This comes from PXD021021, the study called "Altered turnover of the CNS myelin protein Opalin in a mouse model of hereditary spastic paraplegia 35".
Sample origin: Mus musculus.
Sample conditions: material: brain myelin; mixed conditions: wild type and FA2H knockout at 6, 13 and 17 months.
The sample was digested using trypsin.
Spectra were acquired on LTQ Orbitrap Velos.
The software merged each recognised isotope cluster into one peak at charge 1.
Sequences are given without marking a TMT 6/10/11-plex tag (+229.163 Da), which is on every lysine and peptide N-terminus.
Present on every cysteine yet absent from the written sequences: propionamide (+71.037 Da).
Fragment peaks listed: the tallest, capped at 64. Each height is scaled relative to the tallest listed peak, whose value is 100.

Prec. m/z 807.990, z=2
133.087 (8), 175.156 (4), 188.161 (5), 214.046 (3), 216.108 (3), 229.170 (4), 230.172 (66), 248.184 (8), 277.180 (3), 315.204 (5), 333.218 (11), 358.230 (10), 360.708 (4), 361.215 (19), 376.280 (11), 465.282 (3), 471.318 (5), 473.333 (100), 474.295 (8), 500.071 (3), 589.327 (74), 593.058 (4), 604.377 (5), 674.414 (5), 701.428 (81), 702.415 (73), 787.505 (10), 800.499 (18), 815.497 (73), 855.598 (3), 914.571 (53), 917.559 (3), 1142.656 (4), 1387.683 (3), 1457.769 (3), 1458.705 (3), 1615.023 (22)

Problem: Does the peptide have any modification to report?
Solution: Modifications to report: none.

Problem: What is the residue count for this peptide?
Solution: 10 residues.

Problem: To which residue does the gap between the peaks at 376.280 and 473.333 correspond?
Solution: Difference 97.053, in line with proline (P) (residue mass 97.053).

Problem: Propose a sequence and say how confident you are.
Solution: MLDLLVPMPK (almost certain)

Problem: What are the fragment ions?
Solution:
y1 +K: 376.280
y2 +P: 473.333
y3 +M: 604.377
y4 +P: 701.428
y5 +V: 800.499
b1 +M: 361.215
b2 +L: 474.295
b3 +D: 589.327
b4 +L: 702.415
b5 +L: 815.497
b6 +V: 914.571
b8 +PM: 1142.656
a1: 333.218
a4: 674.414
a5: 787.505
whole tag: 230.172

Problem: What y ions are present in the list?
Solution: y1, y2, y3, y4 and y5.

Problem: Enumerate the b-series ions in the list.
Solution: b1, b2, b3, b4, b5, b6 and b8.